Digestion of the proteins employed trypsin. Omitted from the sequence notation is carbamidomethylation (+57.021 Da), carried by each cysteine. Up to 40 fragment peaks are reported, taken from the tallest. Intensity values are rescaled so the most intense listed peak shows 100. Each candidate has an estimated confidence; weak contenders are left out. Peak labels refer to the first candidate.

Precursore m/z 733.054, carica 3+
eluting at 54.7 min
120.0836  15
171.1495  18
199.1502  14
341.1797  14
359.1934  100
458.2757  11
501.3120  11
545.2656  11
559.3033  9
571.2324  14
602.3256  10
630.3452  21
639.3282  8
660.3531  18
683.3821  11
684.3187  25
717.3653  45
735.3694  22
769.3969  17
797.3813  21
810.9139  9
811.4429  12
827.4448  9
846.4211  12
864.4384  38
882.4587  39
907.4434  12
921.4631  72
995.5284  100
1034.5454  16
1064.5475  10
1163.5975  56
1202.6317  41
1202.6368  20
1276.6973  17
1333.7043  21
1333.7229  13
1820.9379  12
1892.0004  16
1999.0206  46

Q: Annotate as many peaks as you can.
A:
120.0836,imm(F)
171.1495,a2
341.1797,y3-H2O
359.1934,y3
559.3033,y5
630.3452,b12-NH3++
660.3531,y6
717.3653,y7
735.3694,b7
769.3969,b15++
810.9139,b16-H2O++
846.4211,y8-H2O
864.4384,y8
882.4587,b8
921.4631,y9
995.5284,b9
1034.5454,y10
1163.5975,b11
1202.6368,y12
1276.6973,b12
1333.7229,b13
1820.9379,b18-H2O
1999.0206,y19

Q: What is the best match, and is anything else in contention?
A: VVLNDGHFIPALGFGTTVPDK
Estimated probability: 0.99
Next best: nothing close